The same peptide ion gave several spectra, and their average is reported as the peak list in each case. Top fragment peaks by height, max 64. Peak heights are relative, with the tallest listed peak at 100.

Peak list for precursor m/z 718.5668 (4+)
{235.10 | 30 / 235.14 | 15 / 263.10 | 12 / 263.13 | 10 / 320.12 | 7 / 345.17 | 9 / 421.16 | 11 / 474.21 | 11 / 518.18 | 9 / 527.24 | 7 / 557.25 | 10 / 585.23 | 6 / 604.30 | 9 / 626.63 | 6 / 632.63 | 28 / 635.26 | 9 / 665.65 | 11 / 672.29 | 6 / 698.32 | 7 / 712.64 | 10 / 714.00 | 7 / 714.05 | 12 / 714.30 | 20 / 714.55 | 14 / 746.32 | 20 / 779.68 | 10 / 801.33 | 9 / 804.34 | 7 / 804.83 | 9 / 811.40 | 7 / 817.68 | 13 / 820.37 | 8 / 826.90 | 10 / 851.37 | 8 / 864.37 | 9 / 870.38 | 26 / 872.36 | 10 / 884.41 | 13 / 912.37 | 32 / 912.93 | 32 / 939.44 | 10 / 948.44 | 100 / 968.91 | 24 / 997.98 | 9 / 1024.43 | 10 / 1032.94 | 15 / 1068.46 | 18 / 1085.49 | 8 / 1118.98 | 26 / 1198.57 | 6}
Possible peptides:
1. DFGTDVTAQISEAHFDHQAEDGTHDK (prob. 0.99)
Modifications: none
Elemental formula: C121H175N35O47
Theoretical neutral mass: 2870.2380 Da
Matched intensity: 51%
Bond coverage: 12 of 25
Marked peaks: 235.10 is a2 | 263.10 is b2 | 320.12 is b3 | 421.16 is b4 | 518.18 is b5-H2O | 635.26 is b6 | 672.29 is y6 | 712.64 is y19³⁺ | 714.05 is precursor-H2O⁴⁺ | 714.30 is precursor-NH3⁴⁺ | 714.55 is precursor-NH3⁴⁺ 13C | 746.32 is y20³⁺ | 801.33 is y7 | 804.34 is y14²⁺ | 804.83 is y14²⁺ 13C | 817.68 is y22³⁺ | 851.37 is y23³⁺ | 870.38 is y24³⁺ | 872.36 is y8 | 912.37 is y16²⁺ | 968.91 is y17²⁺ | 1024.43 is y18-NH3²⁺ | 1032.94 is y18²⁺ | 1068.46 is y19²⁺ | 1118.98 is y20²⁺

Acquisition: The sample was prepared from Zea mays. Note that fragmentation was by CID.